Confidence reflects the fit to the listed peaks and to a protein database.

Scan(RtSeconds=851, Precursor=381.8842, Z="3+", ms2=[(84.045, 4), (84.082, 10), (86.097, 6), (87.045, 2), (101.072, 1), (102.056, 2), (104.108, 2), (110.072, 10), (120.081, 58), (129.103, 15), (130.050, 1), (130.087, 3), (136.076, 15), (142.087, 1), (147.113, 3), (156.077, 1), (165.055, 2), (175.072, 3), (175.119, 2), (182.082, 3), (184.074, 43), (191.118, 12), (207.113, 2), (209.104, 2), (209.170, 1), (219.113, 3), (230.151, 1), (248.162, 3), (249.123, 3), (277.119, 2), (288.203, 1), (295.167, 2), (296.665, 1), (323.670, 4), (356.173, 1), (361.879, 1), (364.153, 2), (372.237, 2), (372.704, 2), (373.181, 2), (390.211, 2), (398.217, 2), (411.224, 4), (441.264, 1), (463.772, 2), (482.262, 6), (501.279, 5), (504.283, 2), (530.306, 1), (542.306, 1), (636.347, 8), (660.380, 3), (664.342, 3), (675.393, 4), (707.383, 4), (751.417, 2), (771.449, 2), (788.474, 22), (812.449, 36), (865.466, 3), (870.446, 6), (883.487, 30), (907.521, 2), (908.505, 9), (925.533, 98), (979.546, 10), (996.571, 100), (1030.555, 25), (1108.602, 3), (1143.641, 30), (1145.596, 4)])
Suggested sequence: FAHKRSERL, 0.99
Chemical formula: C50H82N18O13
Taxon: Homo sapiens
Order not fixed by the main ion series: S6-E7, R8-L9
Labelled peaks:
m/z 996.571: y8
m/z 925.533: y7
m/z 120.081: Imm-F
m/z 1143.641: precursor
m/z 788.474: y6
m/z 191.118: a2
m/z 979.546: y8-NH3
m/z 84.082: Imm-K-NH3
m/z 110.072: Imm-H
m/z 908.505: y7-NH3
m/z 86.097: Imm-L/I
m/z 84.045: Imm-E-H2O
m/z 219.113: b2
m/z 660.380: y5
m/z 372.237: int(KRS)
m/z 771.449: y6-NH3
m/z 907.521: y7-H2O
m/z 209.104: int(AH)
m/z 504.283: y4
m/z 102.056: Imm-E
m/z 288.203: y2
m/z 356.173: b3
Probable co-eluting peptide: TRDKYAYTK, charge 3, m/z 382.54; its peaks: y1 147.113, y2 248.162, b3 373.181, y3 411.224, y4 482.262, b4 501.279, b5 664.342

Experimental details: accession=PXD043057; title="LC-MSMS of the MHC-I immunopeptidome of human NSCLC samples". The sample is from Homo sapiens. Recorded for this sample: material: lung tumor tissue; clinical group: non-small cell lung carcinoma; extract: MHC class I immunoprecipitation (W6/32), eluted peptides. No protease was used to prepare these peptides. The spectra were recorded on orbitrap.